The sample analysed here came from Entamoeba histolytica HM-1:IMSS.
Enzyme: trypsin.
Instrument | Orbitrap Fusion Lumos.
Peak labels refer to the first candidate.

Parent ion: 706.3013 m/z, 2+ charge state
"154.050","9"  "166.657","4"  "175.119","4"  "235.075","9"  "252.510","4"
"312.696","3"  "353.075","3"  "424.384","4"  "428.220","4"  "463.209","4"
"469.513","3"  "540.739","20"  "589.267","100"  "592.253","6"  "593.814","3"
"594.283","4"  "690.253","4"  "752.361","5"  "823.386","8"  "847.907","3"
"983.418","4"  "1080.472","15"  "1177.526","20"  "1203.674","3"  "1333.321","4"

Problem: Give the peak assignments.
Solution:
m/z 175.12: y1
m/z 235.08: b2
m/z 540.74: y11++
m/z 589.27: y12++
m/z 594.28: y6
m/z 823.39: y9
m/z 983.42: y10
m/z 1080.47: y11
m/z 1177.53: y12

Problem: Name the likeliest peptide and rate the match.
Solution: SM(+15.99)PPC(+57.02)ASASGSTSR
Match probability: 0.99

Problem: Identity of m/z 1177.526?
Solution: Ion: y12. m/z: 1177.526. Corresponds to the last 12 residues (PPCASASGSTSR), charge 1+.

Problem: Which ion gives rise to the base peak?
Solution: Ion y12++ is the peak at m/z 589.267: the last 12 residues (PPCASASGSTSR), charge 2+.

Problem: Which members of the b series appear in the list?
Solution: b2.